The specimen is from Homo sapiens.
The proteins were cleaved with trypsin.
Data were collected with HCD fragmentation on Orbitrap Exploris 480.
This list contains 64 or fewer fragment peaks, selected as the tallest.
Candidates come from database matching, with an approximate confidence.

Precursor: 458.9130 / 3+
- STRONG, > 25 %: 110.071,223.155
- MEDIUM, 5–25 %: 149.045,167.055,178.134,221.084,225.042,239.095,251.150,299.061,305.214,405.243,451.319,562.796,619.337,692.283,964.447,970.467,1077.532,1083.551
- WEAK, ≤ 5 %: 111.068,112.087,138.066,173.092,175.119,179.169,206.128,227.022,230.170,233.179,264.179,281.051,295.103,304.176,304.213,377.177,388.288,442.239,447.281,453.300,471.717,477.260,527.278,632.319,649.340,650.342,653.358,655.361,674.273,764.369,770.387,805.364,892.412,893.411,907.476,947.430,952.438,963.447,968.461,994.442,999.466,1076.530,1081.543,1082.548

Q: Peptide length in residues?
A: Length: 9 residues.

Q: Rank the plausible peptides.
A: HIAEDSDRK(tmtpro)
Assignment confidence: very strong, 99%

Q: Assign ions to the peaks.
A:
- y1, 451.319
- y2++, 304.213
- y4++, 405.243
- y6++, 527.278
- y7++, 562.796
- y8++, 619.337
- b2, 251.150
- y5-NH3, 907.476
- b3-H2O, 304.176
- a2, 223.155
- H immonium, 110.071
- R-NH3 immonium, 112.087
- intact tag, 305.214